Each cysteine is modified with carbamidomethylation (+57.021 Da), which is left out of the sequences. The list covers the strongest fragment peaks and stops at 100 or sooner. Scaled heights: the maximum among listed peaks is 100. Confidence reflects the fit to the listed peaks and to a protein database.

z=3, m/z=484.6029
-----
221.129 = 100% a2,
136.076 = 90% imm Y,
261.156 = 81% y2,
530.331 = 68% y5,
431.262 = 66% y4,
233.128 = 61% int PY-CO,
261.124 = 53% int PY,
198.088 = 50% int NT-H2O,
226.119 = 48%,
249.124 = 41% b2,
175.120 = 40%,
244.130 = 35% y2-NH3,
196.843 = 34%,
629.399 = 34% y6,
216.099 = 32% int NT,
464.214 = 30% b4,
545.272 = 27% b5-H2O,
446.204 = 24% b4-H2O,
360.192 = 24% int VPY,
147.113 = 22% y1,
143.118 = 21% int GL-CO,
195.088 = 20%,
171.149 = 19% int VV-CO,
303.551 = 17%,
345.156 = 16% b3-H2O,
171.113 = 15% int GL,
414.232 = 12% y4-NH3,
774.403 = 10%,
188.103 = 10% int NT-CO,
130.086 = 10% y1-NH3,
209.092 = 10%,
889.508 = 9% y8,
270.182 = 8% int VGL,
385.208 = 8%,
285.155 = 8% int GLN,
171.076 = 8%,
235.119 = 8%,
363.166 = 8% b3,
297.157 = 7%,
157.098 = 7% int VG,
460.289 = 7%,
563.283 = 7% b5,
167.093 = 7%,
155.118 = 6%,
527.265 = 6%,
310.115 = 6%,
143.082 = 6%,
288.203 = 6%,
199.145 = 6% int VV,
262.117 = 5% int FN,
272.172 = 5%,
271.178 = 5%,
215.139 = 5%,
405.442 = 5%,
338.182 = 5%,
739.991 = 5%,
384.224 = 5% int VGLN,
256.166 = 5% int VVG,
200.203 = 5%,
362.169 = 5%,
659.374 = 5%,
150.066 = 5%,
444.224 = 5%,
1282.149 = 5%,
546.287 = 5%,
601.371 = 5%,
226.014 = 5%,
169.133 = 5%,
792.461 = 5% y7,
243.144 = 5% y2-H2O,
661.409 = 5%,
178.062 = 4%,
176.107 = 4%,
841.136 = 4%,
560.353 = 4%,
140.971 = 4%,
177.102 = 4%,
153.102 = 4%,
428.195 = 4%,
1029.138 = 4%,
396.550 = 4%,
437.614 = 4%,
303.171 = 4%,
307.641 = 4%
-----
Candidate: TFNTVPYVVGLNK
ID confidence: almost certain
Formula: C68H106N16O19
Monoisotopic mass: 1450.7820 Da
Precursor mass error: +3.3 ppm
Bond coverage: 10 of 12
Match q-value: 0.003
Measured neutral mass: 1450.787 Da

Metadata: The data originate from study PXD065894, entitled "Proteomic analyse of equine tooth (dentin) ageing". Sample: Equus caballus. Protease used: trypsin. Source instrument: Q Exactive HF.